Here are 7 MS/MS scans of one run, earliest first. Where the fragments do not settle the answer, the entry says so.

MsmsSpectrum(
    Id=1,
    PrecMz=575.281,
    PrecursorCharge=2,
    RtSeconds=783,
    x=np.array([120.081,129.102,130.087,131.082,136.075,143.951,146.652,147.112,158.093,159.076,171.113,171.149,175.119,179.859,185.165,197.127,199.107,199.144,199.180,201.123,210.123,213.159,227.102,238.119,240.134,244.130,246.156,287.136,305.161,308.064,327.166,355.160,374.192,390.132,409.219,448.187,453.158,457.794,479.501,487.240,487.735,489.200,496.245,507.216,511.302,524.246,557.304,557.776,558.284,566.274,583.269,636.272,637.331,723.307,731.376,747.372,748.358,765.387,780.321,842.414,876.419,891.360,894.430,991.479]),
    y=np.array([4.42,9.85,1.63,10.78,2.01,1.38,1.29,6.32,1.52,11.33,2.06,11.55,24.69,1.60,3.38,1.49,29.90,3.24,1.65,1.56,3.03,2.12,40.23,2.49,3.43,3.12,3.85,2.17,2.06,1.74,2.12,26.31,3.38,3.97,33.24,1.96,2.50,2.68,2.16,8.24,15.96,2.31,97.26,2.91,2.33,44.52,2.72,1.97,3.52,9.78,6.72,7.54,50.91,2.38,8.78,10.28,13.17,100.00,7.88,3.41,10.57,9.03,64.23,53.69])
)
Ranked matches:
  GTPQ[Deamidated]QIDYAR - almost certain
Modifications: deamidation on Q4 | Protein: Far upstream element-binding protein 1 (FUBP1, Q96AE4) | Stretches of unproven order: G1-T2
Peak assignments: 765.39: y6, 496.25: y8^2, 894.43: y7, 991.48: y8, 637.33: y5, 524.25: y4, 227.10: int. PQ[Deamidated], 409.22: y3, 199.11: int. TP, 355.16: int. PQ[Deamidated]Q, 175.12: y1, 487.74: y8-NH3^2, 748.36: y6-NH3, 159.08: b2, 131.08: a2, 876.42: y7-H2O, 747.37: y6-H2O, 566.27: precursor-H2O^2, 487.24: y8-H2O^2, 583.27: int. PQ[Deamidated]QID, 246.16: y2, 374.19: y6-H2O^2, 507.22: y4-NH3, 238.12: b3-H2O, 171.11: int. TP-CO, 136.08: imm(Y), 158.09: y1-NH3

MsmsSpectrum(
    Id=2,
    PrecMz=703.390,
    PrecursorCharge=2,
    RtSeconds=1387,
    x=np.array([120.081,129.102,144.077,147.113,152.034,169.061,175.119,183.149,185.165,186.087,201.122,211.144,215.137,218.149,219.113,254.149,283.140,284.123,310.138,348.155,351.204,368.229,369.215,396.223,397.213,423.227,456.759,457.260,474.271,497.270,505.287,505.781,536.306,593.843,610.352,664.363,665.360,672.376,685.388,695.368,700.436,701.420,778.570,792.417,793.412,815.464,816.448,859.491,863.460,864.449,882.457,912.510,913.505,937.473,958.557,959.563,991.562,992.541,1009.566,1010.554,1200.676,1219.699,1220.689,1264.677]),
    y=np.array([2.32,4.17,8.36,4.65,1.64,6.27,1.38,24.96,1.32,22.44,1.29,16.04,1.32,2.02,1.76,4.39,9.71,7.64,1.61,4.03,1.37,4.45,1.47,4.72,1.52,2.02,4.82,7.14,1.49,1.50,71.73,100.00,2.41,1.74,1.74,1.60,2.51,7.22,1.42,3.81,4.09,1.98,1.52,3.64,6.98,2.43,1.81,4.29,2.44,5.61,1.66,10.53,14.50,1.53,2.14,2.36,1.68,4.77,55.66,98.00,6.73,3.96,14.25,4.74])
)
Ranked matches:
  GQPLPPDLLQQAK selected as M+1 - more likely than not
  GQPLPPDLLQ[Deamidated]QAK - less likely
  GQPLPPDLLQQ[Deamidated]AK - less likely
Protein: Multifunctional protein CAD (CAD, P27708)
Peak assignments under the best match: 505.29: y9^2, 1009.57: y9, 186.09: b2, 913.51: b9-H2O, 912.51: y8, 283.14: b3, 457.26: y8^2 iso1, 169.06: b2-NH3, 456.76: y8^2, 992.54: y9-NH3, 396.22: b4, 147.11: y1, 368.23: a4, 129.10: y1-H2O, 700.44: y6, 1219.70: y11, 695.37: int. PDLLQQ, 815.46: y7, 536.31: int. PPDLL, 218.15: y2, 610.35: y11^2, 991.56: y9-H2O, 310.14: int. PPD, 664.36: int. PPDLLQ, 474.27: y4, 201.12: y2-NH3

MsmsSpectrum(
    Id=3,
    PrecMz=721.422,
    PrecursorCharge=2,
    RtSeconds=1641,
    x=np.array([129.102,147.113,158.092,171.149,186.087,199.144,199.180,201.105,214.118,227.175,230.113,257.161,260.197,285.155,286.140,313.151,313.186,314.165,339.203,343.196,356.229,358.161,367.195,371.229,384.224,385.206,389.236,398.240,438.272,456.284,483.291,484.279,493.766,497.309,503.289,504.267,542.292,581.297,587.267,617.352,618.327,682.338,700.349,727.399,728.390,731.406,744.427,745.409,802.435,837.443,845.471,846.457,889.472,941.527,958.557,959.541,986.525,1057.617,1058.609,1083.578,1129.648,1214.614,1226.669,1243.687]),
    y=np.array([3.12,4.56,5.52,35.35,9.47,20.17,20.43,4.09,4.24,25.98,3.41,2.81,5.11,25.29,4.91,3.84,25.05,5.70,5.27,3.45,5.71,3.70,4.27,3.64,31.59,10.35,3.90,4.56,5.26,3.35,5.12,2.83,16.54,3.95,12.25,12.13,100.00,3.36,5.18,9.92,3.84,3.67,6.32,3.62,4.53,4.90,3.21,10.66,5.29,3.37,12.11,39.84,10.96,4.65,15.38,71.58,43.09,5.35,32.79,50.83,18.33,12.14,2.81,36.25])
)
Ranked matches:
  VVNAVLTQIDQ[Deamidated]IK - highly likely
Modifications: deamidation on Q11 | Protein: Pachytene checkpoint protein 2 homolog (TRIP13, Q15645) | Stretches of unproven order: none
Peak assignments: 959.54: y8, 846.46: y7, 1243.69: y11, 171.15: a2, 1058.61: y9, 384.22: b4, 285.16: int. VNA, 313.19: b3, 199.14: b2, 1129.65: y10, 504.27: y4, 745.41: y6, 617.35: y5, 186.09: int. NA, 356.23: a4, 158.09: int. NA-CO, 483.29: b5, 260.20: y2, 941.53: y8-H2O, 398.24: int. NAVL, 147.11: y1, 367.20: b4-NH3, 214.12: int. VN, 389.24: y3, 358.16: int. IDQ[Deamidated], 371.23: y3-H2O, 727.40: y6-H2O, 343.20: int. LTQ, 230.11: int. TQ, 456.28: int. LTQI, 129.10: y1-H2O, 1226.67: y11-NH3

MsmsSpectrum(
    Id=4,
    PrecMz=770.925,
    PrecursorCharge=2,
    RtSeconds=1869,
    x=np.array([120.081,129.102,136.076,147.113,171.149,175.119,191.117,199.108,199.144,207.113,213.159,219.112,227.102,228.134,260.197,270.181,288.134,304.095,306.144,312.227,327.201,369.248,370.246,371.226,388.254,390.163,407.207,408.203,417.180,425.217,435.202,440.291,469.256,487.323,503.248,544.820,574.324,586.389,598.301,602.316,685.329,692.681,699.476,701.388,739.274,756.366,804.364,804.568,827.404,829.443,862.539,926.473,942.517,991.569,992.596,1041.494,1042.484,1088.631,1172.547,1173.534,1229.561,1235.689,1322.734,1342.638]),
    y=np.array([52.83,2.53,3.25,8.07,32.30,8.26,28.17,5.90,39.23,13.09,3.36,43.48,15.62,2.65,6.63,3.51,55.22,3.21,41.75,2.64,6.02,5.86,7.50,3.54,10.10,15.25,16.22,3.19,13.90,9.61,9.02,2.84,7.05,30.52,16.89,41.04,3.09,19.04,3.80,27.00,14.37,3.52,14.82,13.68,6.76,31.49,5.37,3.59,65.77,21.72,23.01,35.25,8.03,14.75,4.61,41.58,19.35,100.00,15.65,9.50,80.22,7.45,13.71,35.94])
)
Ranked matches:
  FASFPEYLVVQIK - almost certain
Modifications: none | Protein: Ubiquitin carboxyl-terminal hydrolase 13 (USP13, Q92995) | Stretches of unproven order: F1-A2, P5-E6
Peak assignments: 1088.63: y9, 288.13: b3-H2O, 120.08: imm(F), 219.11: b2, 306.14: b3, 544.82: y9^2, 199.14: int. VV, 171.15: int. VV-CO, 487.32: y4, 191.12: a2, 602.32: int. PEYLV, 862.54: y7, 586.39: y5, 503.25: int. PEYL, 227.10: int. PE, 390.16: int. PEY, 699.48: y6, 1322.73: y11, 701.39: int. PEYLVV, 388.25: y3, 435.20: b4-H2O, 147.11: y1, 370.25: y3-H2O, 1235.69: y10, 260.20: y2, 327.20: int. VVQ, 199.11: int. PE-CO, 371.23: y3-NH3, 213.16: int. LV, 136.08: imm(Y), 228.13: int. VQ, 312.23: int. LVV, 129.10: y1-H2O

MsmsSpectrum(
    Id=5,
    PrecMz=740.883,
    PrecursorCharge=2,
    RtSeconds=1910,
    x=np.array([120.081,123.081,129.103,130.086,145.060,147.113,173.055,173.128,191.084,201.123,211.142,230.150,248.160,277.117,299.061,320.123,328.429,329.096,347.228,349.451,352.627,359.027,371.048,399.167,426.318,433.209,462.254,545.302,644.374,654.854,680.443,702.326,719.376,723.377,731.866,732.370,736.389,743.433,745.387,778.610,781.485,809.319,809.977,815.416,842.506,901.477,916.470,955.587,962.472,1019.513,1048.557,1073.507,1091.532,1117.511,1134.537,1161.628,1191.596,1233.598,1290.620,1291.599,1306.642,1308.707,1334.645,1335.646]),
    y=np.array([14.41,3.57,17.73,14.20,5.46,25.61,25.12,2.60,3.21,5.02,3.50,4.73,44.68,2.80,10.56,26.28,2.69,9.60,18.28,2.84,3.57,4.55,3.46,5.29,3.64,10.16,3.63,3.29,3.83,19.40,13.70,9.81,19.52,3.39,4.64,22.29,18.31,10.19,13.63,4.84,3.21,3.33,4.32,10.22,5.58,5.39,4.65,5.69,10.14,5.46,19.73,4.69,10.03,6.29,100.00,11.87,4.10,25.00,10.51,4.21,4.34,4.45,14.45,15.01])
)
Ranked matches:
  [Carbamyl]-Q[Deamidated]FLFRPWDVTK - almost certain
Modifications: carbamylation on the N-terminus and deamidation on Q1 | Protein: Ubiquitin-like modifier-activating enzyme 1 (UBA1, P22314) | Stretches of unproven order: P6-W7
Peak assignments: 1134.54: b8, 248.16: y2, 320.12: b2, 147.11: y1, 173.06: b1, 1233.60: b9, 732.37: precursor-NH3^2, 1048.56: y8, 654.85: y10^2, 347.23: y3, 129.10: y1-H2O, 1335.65: b10 iso1, 1334.65: b10, 120.08: imm(F), 130.09: y1-NH3, 745.39: y6, 1161.63: y9, 815.42: b6-H2O, 433.21: b3, 1117.51: b8-NH3, 145.06: a1, 1019.51: b7, 901.48: y7, 399.17: int. PWD, 201.12: int. VT, 230.15: y2-H2O, 731.87: precursor-H2O^2, 1308.71: y10, 462.25: y4, 173.13: int. VT-CO

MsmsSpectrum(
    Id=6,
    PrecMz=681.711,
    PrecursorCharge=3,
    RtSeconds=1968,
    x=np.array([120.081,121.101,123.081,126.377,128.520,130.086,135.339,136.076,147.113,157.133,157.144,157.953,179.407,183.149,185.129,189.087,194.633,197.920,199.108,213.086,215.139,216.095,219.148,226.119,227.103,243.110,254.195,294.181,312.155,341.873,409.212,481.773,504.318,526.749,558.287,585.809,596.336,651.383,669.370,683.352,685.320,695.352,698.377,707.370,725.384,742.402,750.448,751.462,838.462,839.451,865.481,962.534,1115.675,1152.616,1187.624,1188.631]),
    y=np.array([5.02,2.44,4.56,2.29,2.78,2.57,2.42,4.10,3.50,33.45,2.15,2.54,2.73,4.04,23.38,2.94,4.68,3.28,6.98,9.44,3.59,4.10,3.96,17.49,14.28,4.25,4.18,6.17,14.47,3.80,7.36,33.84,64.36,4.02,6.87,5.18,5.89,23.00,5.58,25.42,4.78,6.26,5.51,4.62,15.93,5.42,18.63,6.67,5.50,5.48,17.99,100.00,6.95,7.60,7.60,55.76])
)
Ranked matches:
  ALLTTNQLPQ[Deamidated]PDVFPLFK - almost certain
Modifications: deamidation on Q10 | Protein: Protein AATF (AATF, Q9NY61) | Stretches of unproven order: A1-L2, L3-Q7, P9-Q10, P15-L16
Peak assignments: 962.53: y8, 504.32: y4, 1188.63: y10, 481.77: y8^2, 157.13: a2, 185.13: b2, 651.38: y5, 750.45: y6, 865.48: y7, 725.38: b7-NH3, 312.16: int. PDV, 227.10: int. PQ[Deamidated], 213.09: int. PD, 199.11: int. PQ[Deamidated]-CO, 294.18: y2, 596.34: b6-H2O, 838.46: b8-NH3, 742.40: b7, 585.81: y10-H2O^2, 120.08: imm(F), 685.32: int. PQ[Deamidated]PDVF, 243.11: int. NQ, 216.10: int. TN, 215.14: int. LT, 147.11: y1, 130.09: y1-NH3

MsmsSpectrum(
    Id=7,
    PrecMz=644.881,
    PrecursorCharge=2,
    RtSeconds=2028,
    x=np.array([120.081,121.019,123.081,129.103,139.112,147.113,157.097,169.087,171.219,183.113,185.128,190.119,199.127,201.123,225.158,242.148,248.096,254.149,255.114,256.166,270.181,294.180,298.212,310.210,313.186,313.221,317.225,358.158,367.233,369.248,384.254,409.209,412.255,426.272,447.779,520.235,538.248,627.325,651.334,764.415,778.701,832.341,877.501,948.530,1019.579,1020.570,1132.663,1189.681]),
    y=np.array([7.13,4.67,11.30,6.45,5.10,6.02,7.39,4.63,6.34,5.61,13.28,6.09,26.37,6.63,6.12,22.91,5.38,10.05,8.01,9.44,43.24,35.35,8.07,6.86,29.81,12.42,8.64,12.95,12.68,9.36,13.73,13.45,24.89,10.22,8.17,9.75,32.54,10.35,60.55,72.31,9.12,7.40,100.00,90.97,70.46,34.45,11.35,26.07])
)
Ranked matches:
  VGLAALIIQ[Deamidated]DFK - almost certain
Modifications: deamidation on Q9 | Protein: Probable arginine--tRNA ligase, mitochondrial (RARS2, Q5T160) | Stretches of unproven order: none
Peak assignments: 877.50: y7, 948.53: y8, 764.42: y6, 1019.58: y9, 651.33: y5, 270.18: b3, 294.18: y2, 538.25: y4, 313.19: int. GLAA, 1189.68: y11, 412.26: b5, 242.15: int. GLA, 409.21: y3, 185.13: int. LA, 358.16: int. IQ[Deamidated]D, 1132.66: y10, 520.24: y4-H2O, 256.17: int. LAA, 369.25: int. LAAL, 298.21: int. ALI, 157.10: b2, 120.08: imm(F), 129.10: a2, 147.11: y1

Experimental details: Species: Homo sapiens. Experimental condition: run type: fraction series; strain: HEK293; material: cells; fraction: 14. The proteins had been digested by trypsin. Spectra were acquired by HCD fragmentation.